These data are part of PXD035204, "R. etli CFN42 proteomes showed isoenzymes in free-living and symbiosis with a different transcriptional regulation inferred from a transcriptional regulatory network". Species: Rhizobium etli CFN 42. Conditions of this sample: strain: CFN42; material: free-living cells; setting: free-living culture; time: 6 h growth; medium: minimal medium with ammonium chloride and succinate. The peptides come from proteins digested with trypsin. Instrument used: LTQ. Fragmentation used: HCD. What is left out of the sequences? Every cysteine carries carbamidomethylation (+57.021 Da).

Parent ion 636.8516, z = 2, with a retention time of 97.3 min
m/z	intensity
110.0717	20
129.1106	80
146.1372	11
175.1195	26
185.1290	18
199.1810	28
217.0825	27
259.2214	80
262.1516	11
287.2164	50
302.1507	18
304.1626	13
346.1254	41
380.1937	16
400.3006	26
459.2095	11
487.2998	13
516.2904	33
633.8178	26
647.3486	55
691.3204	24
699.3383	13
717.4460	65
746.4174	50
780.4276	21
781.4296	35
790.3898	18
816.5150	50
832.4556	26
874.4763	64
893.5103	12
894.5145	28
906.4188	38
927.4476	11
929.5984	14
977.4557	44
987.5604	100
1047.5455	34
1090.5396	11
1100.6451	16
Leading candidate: LEHLSYLLER
Probability correct: 0.90
Elemental formula: C58H93N15O17 | Theoretical neutral mass: 1271.6874 Da | Error: +1.0 ppm | Bond coverage: 4 of 9 | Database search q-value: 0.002 | Species: Rhizobium etli
Identified fragments:
110.0717	20	immonium H
129.1106	80	unknown
146.1372	11	unknown
175.1195	26	y1
185.1290	18	unknown
199.1810	28	unknown
217.0825	27	unknown
259.2214	80	unknown
262.1516	11	unknown
287.2164	50	unknown
302.1507	18	unknown
304.1626	13	y2
346.1254	41	unknown
380.1937	16	b3
400.3006	26	unknown
459.2095	11	unknown
487.2998	13	unknown
516.2904	33	unknown
633.8178	26	unknown
647.3486	55	unknown
691.3204	24	unknown
699.3383	13	unknown
717.4460	65	unknown
746.4174	50	unknown
780.4276	21	y6
781.4296	35	unknown
790.3898	18	unknown
816.5150	50	unknown
832.4556	26	unknown
874.4763	64	unknown
893.5103	12	y7
894.5145	28	unknown
906.4188	38	unknown
927.4476	11	unknown
929.5984	14	unknown
977.4557	44	unknown
987.5604	100	unknown
1047.5455	34	unknown
1090.5396	11	unknown
1100.6451	16	unknown